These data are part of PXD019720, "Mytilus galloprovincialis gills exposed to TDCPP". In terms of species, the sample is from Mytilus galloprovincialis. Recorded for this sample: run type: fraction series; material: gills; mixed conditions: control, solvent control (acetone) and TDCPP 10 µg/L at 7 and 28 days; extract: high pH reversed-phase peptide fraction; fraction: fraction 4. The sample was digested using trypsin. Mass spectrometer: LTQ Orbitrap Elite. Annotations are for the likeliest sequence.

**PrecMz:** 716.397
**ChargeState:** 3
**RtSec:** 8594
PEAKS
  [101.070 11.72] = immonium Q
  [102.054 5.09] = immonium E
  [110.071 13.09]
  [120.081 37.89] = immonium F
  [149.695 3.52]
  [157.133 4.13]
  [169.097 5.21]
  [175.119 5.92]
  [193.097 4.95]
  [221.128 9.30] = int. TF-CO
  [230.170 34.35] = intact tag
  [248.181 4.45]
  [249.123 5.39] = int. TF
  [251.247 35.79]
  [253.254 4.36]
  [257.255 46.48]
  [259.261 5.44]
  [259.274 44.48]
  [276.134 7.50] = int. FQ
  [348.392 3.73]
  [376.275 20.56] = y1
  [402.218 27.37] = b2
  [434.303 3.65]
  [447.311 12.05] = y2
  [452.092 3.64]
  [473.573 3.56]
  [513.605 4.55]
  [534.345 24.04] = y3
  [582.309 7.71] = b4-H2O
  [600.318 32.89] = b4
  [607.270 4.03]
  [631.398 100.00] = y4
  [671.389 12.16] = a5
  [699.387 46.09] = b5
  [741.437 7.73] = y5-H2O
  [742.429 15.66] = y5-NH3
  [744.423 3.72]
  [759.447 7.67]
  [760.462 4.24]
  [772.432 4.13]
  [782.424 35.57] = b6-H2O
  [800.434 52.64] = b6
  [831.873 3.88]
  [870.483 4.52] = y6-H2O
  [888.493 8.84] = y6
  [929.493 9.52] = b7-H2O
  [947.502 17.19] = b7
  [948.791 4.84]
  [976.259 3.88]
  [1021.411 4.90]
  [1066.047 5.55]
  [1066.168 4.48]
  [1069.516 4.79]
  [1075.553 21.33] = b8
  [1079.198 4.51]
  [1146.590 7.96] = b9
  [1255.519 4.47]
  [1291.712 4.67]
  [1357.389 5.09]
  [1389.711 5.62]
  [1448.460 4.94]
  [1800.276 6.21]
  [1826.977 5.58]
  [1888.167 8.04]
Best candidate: (tmt)-GDPTVTFQALEQPSAK(tmt) - confident, 99%
Modified residues: a TMT 6/10/11-plex tag on the N-terminus and a TMT 6/10/11-plex tag on K16
Formula: C90[13C]8H157N21[15N]2O30
Intensity explained: 66%
Bond coverage: 12 of 15
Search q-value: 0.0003
From protein: Ras GTPase-activating-like protein IQGAP1 (MGAL_10B071058, A0A8B6EJ05)
Location: 560-575
Protein's organism: Mytilus galloprovincialis
Residues whose order the peaks leave open: G1-D2, P3-T4, E11-Q12